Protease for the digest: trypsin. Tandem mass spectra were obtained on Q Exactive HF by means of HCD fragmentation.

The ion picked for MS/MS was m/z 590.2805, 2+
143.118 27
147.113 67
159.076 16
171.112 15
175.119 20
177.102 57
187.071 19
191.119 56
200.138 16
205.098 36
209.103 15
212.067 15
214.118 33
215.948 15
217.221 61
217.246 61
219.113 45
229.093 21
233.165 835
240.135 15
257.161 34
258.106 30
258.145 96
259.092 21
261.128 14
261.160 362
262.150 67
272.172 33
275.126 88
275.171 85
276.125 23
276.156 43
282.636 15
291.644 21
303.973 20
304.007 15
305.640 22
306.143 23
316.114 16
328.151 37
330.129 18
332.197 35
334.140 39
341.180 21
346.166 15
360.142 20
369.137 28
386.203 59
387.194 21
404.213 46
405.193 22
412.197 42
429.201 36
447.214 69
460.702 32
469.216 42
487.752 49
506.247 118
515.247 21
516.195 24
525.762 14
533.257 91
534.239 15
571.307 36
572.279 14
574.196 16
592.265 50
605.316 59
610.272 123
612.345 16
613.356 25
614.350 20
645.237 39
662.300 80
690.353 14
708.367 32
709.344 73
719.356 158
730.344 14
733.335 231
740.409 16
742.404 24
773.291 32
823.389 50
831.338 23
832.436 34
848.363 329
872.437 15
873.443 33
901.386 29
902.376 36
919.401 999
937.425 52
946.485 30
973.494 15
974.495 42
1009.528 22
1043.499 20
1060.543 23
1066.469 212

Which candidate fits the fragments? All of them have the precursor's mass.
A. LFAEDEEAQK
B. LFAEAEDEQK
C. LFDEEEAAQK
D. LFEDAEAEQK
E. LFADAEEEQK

E; LFADAEEEQK.

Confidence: firm
Peak identities: y1 = 147.113, AD-CO internal = 159.076, AD internal = 187.071, FA-CO internal = 191.119, FA internal = 219.113, a2 = 233.165, y2-H2O = 257.161, y2-NH3 = 258.145, EE internal = 259.092, b2 = 261.160, y2 = 275.171, DAE internal = 316.114, AEE internal = 330.129, b3 = 332.197, FAD internal = 334.140, y3-H2O = 386.203, y3 = 404.213, y4-H2O = 515.247, EEEQ internal = 516.195, y4 = 533.257, y5 = 662.300, y6 = 733.335, y7-NH3 = 831.338, y7 = 848.363, y8-H2O = 901.386, y8-NH3 = 902.376, y8 = 919.401, y9 = 1066.469
Apparently also in the isolation window: HHATYVNNLNVTEEK (3+), giving b2 = 275.126, y2 = 276.156, y4 = 506.247, y5 = 605.316, b5 = 610.272, b6 = 709.344, y6 = 719.356, b7 = 823.389, y7 = 832.436, b8 = 937.425, y8 = 946.485